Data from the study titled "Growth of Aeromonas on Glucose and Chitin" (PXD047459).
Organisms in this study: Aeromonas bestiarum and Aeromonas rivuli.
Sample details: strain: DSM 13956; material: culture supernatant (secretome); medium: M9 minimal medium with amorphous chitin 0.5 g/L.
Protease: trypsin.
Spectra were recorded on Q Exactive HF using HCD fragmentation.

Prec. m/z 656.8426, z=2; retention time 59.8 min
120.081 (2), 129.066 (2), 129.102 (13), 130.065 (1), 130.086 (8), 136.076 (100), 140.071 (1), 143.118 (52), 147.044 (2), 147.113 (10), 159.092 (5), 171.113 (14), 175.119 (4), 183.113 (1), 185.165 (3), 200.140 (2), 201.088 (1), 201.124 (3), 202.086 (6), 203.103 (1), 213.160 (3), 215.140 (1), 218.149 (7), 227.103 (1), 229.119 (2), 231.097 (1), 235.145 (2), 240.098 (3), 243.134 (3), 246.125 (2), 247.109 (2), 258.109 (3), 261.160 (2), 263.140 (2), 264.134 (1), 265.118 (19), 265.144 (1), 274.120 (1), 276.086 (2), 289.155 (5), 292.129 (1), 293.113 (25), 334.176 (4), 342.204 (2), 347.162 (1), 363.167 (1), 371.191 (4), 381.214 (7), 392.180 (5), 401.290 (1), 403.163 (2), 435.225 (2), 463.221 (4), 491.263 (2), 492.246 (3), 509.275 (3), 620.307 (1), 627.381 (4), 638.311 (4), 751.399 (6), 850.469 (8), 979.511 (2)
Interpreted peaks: 129.102 y1-H2O, 130.086 y1-NH3, 136.076 imm(Y), 143.118 a2, 147.113 y1, 171.113 b2, 185.165 int VI-CO, 200.140 y2-H2O, 201.124 y2-NH3, 213.160 int VI, 215.140 int IE-CO, 218.149 y2, 229.119 int EV, 235.145 int VY-CO, 240.098 int EQ-H2O, 243.134 int IE, 258.109 int EQ, 263.140 int VY, 264.134 int QY-CO, 265.118 int YE-CO, 292.129 int QY, 293.113 int YE, 334.176 b3, 342.204 int EVI, 363.167 int QYA, 371.191 int IEQ, 381.214 y3, 392.180 int VYE, 435.225 a4, 463.221 b4, 491.263 y4-H2O, 492.246 y4-NH3, 509.275 y4, 620.307 y5-H2O, 638.311 y5, 751.399 y6, 850.469 y7, 979.511 y8
Rank 1: AVYEVIEQYAK
P(correct): 0.99
Modified residues: none
Chemical formula: C61H93N13O19
Theoretical neutral mass: 1311.6711 Da
Precursor mass error: -0.3 ppm
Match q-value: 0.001
Source protein: Phosphoenolpyruvate-protein phosphotransferase (ptsI, A0AAW7HUM1)